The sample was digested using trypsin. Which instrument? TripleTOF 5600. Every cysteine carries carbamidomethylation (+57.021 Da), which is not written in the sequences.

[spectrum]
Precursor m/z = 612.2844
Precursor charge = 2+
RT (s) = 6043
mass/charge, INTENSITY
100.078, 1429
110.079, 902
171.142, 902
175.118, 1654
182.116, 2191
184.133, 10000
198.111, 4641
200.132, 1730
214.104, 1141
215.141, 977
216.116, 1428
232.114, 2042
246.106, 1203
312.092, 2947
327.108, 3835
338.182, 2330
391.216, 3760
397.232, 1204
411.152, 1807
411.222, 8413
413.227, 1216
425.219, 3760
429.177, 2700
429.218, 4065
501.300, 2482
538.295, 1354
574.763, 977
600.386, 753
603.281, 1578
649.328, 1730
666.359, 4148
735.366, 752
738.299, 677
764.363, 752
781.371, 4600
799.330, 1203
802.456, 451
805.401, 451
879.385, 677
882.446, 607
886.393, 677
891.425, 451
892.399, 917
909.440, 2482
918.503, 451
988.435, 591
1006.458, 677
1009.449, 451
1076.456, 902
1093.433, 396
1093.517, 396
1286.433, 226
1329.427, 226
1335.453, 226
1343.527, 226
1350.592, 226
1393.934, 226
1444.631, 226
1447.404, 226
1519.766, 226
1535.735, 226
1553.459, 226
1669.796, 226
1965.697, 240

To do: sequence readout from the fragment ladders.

Precursor neutral mass is 1222.554 Da (m/z 612.2844, charge state 2+).

y series, read from the C-terminus, starting from water plus a proton (19.018):
y1 175.118: +156.100 = R
y2 338.182: +163.064 = Y
y3 425.219: +87.037 = S
y4 538.295: +113.076 = L/I
y5 666.359: +128.064 = Q
y6 781.371: +115.012 = D
y7 909.440: +128.069 = Q
From the final y ion to the whole peptide (MH+): 314.12 = possibly Q + W

Together the steps give <314.12>QDQLSYR, with each open stretch written as its mass. Any L could be I.

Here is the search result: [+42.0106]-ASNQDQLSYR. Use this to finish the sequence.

- [+42.0106]-ASN: calculated 314.123, observed 314.12
Peptide mass: 1222.558 Da (calculated).

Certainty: 99%
Peak labels: y1 175.12 | y2 338.18 | y3 425.22 | y4 538.30 | parent-H2O++ 603.28 | y5-NH3 649.33 | y5 666.36 | y6-NH3 764.36 | y6 781.37 | b8 886.39 | y7-H2O 891.43 | y7-NH3 892.40 | y7 909.44 | y8-NH3 1006.46